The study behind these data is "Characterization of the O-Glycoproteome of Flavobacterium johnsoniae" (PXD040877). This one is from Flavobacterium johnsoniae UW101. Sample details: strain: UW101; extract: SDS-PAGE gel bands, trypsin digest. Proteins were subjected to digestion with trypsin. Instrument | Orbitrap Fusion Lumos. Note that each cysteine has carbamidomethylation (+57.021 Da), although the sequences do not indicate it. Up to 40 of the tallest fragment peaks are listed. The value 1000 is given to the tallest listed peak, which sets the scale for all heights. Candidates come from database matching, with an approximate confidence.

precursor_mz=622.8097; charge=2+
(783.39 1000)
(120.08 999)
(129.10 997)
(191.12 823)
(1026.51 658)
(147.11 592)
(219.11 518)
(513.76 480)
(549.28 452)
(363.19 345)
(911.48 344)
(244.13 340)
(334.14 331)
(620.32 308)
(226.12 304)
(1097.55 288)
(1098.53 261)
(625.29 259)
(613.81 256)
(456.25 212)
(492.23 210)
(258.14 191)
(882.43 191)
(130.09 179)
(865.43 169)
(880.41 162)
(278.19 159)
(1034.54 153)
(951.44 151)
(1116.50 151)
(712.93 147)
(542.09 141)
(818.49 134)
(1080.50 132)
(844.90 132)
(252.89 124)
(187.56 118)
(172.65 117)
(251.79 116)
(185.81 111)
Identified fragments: y(1) 147.11; y(3) 363.19; y(4) 492.23; y(5) 620.32; y(6) 783.39; y(7) 911.48; y(7)^2 456.25; y(8) 1026.51; y(8)^2 513.76; y(9) 1097.55; y(9)^2 549.28; b(2) 219.11; b(3) 334.14; b(5) 625.29; b(7) 882.43; y(1)-H2O 129.10; y(1)-NH3 130.09; y(2)-H2O 258.14; b(9)-H2O 1080.50; a(2) 191.12; p-H2O^2 613.81; int. DK 244.13; imm(F) 120.08
Best match: FADKYKESEK (almost certain, 99%)
Modifications: none; Calculated monoisotopic mass: 1243.6085 Da; Mass error: -2.9 ppm; Taxon: Flavobacterium johnsoniae; Neutral mass: 1243.605 Da; Stretches of unproven order: S8-E9